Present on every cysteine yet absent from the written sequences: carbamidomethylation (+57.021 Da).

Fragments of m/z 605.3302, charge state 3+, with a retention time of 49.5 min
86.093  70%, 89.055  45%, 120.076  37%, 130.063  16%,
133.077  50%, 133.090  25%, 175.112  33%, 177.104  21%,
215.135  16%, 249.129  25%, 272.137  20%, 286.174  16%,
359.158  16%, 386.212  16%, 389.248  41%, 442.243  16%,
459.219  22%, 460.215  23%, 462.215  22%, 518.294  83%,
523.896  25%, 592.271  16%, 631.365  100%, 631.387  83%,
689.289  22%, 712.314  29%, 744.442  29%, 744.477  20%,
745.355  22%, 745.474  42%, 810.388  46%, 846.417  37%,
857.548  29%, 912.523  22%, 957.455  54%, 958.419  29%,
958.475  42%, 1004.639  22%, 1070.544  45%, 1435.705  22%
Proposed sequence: KGYENFAFILLETIR (uncertain, 50%) / KGYENFAFIILETIR (uncertain, 50%)
The sequence fits with Ile and with Leu.
Precursor neutral mass: 1812.969 Da
Fragment ions for the first candidate:
ion	m/z
y3	389.248
b4-H2O	460.215
y4	518.294
b5	592.271
y5	631.387
y6	744.477
b7	810.388
y7	857.548
b8	957.455
y8	1004.639
b9	1070.544

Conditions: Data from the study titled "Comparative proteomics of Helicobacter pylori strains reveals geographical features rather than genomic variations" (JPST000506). The sample: organism: Helicobacter pylori. The sample was digested using trypsin.